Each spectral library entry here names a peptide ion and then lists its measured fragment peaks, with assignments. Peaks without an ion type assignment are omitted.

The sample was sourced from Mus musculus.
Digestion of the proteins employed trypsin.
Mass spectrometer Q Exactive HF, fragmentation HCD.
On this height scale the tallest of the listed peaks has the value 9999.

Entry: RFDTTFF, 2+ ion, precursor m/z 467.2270
-----
> 120.081 9999 Imm-F
> 166.086 2600 y1
> 167.092 161 y1 13C
> 313.154 463 y2
> 419.203 1058 b3
> 502.240 267 b4-H2O
> 520.251 429 b4
> 593.303 679 a5
> 603.288 1271 b5-H2O
> 621.299 1130 b5
> 740.372 1643 a6
> 768.366 510 b6
-----
Estimated probability: 0.90

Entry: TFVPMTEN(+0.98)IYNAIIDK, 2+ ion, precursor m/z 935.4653
-----
> 120.081 2051 Imm-F
> 129.102 1656 y1-H2O
> 130.086 840 y1-NH3
> 136.076 1546 Imm-Y
> 147.113 1360 y1
> 169.134 488 internal-VP-CO
> 197.128 644 internal-VP
> 201.106 3364 internal-PM-CO
> 221.128 9999 a2
> 229.100 2588 internal-PM
> 249.123 7929 b2
> 262.140 1471 y2
> 312.136 797 internal-PMT-H2O
> 330.147 1505 internal-PMT
> 348.192 500 b3
> 375.223 1621 y3
> 459.192 915 internal-PMTE
> 462.232 619 internal-IYNA
> 488.308 632 y4
> 574.214 752 internal-PMTEN(+0.98)
> 673.386 497 y6
> 752.867 504 y13-H2O++
> 761.876 1297 y13++
> 836.452 1625 y7
> 949.534 1271 y8
> 1064.561 1737 y9
> 1193.602 560 y10
> 1294.652 1365 y11
> 1425.693 521 y12
> 1522.745 1296 y13
-----
Estimated probability: 0.99

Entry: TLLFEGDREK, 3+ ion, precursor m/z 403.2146
-----
> 120.081 7963 Imm-F
> 129.102 4270 y1-H2O
> 130.087 2702 y1-NH3
> 147.113 2130 y1
> 187.144 9999 a2
> 215.139 1505 b2
> 432.258 1203 y3
> 440.710 763 y7++
> 441.214 854 y7++ 13C
> 604.298 2112 y5
> 733.340 2320 y6
> 880.414 1428 y7
-----
Estimated probability: 0.99